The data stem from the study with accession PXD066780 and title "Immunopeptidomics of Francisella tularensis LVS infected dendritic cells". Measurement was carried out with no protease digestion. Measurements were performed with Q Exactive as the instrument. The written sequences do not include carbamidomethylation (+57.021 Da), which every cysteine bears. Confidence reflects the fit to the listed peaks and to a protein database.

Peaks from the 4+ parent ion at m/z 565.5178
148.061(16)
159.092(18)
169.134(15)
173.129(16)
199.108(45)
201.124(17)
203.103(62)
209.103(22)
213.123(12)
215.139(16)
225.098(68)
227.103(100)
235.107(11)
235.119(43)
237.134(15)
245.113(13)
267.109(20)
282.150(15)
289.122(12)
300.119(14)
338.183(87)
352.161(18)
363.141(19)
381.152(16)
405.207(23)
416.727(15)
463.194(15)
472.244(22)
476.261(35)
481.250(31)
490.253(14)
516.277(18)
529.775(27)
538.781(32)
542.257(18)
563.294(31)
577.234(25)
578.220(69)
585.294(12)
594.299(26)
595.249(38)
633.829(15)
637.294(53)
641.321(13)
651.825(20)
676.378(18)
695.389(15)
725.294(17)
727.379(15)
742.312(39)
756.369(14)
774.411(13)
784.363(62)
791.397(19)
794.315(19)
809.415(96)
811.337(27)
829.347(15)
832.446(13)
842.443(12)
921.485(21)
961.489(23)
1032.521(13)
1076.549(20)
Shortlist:
* QDHVDFSQPEPHTVLFHEP (prob. 0.99)
Mods: none
Chemical formula: C102H143N27O32
Calculated mass: 2258.0392 Da
Bonds covered: 9 of 18
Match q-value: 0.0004
Observed mass: 2258.042 Da
Order taken from the database: Q1-H3, V4-D5, P9-E10, T13-H17, E18-P19
Peak labels:
148.061(16) "unassigned"
159.092(18) "unassigned"
169.134(15) "unassigned"
173.129(16) "unassigned"
199.108(45) "unassigned"
201.124(17) "unassigned"
203.103(62) "unassigned"
209.103(22) "unassigned"
213.123(12) "unassigned"
215.139(16) "unassigned"
225.098(68) "unassigned"
227.103(100) "y2-18"
235.107(11) "unassigned"
235.119(43) "unassigned"
237.134(15) "unassigned"
245.113(13) "y2"
267.109(20) "unassigned"
282.150(15) "unassigned"
289.122(12) "b5-18^2"
300.119(14) "unassigned"
338.183(87) "internal HTV"
352.161(18) "internal DHV"
363.141(19) "b3-18"
381.152(16) "b3"
405.207(23) "unassigned"
416.727(15) "unassigned"
463.194(15) "b4-17"
472.244(22) "unassigned"
476.261(35) "unassigned"
481.250(31) "y8-18^2"
490.253(14) "y8^2"
516.277(18) "unassigned"
529.775(27) "y9-18^2"
538.781(32) "y9^2"
542.257(18) "unassigned"
563.294(31) "unassigned"
577.234(25) "b5-18"
578.220(69) "b5-17"
585.294(12) "unassigned"
594.299(26) "y10-18^2"
595.249(38) "b5"
633.829(15) "unassigned"
637.294(53) "unassigned"
641.321(13) "unassigned"
651.825(20) "y11^2"
676.378(18) "unassigned"
695.389(15) "internal PHTVLF"
725.294(17) "b6-17"
727.379(15) "unassigned"
742.312(39) "b6"
756.369(14) "unassigned"
774.411(13) "unassigned"
784.363(62) "unassigned"
791.397(19) "unassigned"
794.315(19) "unassigned"
809.415(96) "unassigned"
811.337(27) "b7-18"
829.347(15) "b7"
832.446(13) "unassigned"
842.443(12) "y7"
921.485(21) "unassigned"
961.489(23) "y8-18"
1032.521(13) "unassigned"
1076.549(20) "y9"